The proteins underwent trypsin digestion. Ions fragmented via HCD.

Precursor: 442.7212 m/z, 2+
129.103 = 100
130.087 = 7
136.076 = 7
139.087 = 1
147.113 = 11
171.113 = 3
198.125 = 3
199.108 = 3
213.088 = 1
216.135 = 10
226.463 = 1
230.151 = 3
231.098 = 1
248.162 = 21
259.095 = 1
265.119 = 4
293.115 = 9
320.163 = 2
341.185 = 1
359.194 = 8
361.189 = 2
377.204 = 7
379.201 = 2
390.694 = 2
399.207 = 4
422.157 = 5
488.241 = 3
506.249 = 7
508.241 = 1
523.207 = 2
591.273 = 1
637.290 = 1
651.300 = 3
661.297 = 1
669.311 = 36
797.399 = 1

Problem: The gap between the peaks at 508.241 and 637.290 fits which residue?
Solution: The interval measures 129.049 and matches glutamate (E), residue mass 129.043.

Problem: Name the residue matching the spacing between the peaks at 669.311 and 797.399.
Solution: Subtraction gives 128.088, which matches the residue mass of lysine (K) (128.095).

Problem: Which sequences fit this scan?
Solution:
- SKYEETK - firm

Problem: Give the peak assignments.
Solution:
- y1, 147.11
- y2, 248.16
- y3, 377.20
- y4, 506.25
- y5, 669.31
- y6, 797.40
- y6++, 399.21
- b2, 216.14
- b3, 379.20
- b4, 508.24
- b5, 637.29
- y1-H2O, 129.10
- y1-NH3, 130.09
- y2-H2O, 230.15
- y3-H2O, 359.19
- y4-H2O, 488.24
- y5-H2O, 651.30
- y6-NH3++, 390.69
- b2-H2O, 198.13
- b2-NH3, 199.11
- b3-H2O, 361.19
- int(ET-H2O), 213.09
- int(ET), 231.10
- int(EE), 259.10
- int(YE-CO), 265.12
- int(YE), 293.12
- int(YEE), 422.16
- int(YEET), 523.21
- Imm-Y, 136.08

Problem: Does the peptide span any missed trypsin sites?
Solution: Yes: after K2 (1 in all).

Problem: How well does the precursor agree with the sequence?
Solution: Theoretical m/z = 442.7216, thus error = -1.0 ppm.